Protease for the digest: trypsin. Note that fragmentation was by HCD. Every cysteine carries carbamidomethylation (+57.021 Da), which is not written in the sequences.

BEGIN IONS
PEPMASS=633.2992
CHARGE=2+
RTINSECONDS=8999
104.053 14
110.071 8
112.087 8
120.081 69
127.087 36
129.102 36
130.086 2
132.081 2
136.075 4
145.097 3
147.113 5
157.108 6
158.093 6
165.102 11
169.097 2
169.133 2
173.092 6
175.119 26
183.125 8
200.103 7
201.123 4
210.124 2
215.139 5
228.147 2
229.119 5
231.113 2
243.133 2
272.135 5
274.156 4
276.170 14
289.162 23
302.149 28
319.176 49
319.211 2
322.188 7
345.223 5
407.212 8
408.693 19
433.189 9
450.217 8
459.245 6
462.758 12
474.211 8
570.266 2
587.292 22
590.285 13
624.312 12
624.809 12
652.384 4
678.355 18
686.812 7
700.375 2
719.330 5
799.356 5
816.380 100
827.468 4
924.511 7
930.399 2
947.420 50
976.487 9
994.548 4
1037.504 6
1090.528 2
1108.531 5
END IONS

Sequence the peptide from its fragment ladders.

Charge 2+ and m/z 633.2992 put the neutral mass of the precursor at 1264.584 Da.

The y ions, taken from the C-terminus, build up from water plus a proton (19.018):
y1 175.119: +156.101 = R
y2 322.188: +147.069 = F
y3 459.245: +137.057 = H
y4 590.285: +131.040 = M
y5 719.330: +129.045 = E
y6 816.380: +97.050 = P
y7 947.420: +131.040 = M
MH+ minus the last y ion: 318.17 = a stretch that the mass alone does not identify

b series (read from the N-terminus; start 1.007, a proton):
b? 319.176: +318.169 = a stretch that the mass alone does not identify
b? 450.217: +131.041 = M

Reading, N- to C-terminus: [gap 318.169]MPEMHFR (unresolved stretches are given as masses).

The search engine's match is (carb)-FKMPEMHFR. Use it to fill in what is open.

(carb)-FK accounts for the 318.169 gap (calc. 318.169).
Total: 1264.585 Da calculated, 1264.584 Da from the precursor.

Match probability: 0.99
Fragment annotation: 175.119 [y1] | 322.188 [y2] | 459.245 [y3] | 590.285 [y4] | 719.330 [y5] | 816.380 [y6] | 408.693 [y6^2+] | 947.420 [y7] | 474.211 [y7^2+] | 319.176 [b2] | 450.217 [b3] | 157.108 [y1-H2O] | 158.093 [y1-NH3] | 799.356 [y6-NH3] | 930.399 [y7-NH3] | 302.149 [b2-NH3] | 433.189 [b3-NH3] | 104.053 [immonium M] | 110.071 [immonium H] | 112.087 [immonium R-NH3] | 120.081 [immonium F]